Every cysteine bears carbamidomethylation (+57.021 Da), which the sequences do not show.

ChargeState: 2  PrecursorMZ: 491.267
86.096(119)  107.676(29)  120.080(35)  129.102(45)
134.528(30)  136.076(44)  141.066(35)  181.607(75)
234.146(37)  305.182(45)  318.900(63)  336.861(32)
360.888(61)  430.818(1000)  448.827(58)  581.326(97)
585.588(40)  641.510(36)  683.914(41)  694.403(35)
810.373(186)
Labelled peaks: y2 +SK at 234.146; y3 +A at 305.182; y5 +LY at 581.326; y6 +I at 694.403; y1-H2O at 129.102; imm L/I at 86.096; imm Y at 136.076
Likeliest peptide: ADTILYASK 0.99
Modified residues: none | Elemental formula: C44H72N10O15 | Calculated monoisotopic mass: 980.5179 Da | Share of listed intensity explained: 20% | From protein: Lipoprotein (TDE_2390, Q73JM7) | Protein's organism: Treponema denticola | Measured neutral mass: 980.519 Da | Residues the ladder does not order: A1-T3, L5-Y6, S8-K9

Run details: Proteolysis: trypsin. Mass spectrometer used: LTQ Orbitrap. These are deconvoluted peaks, so an ion of higher charge, the precursor included, can appear at its 1+ m/z.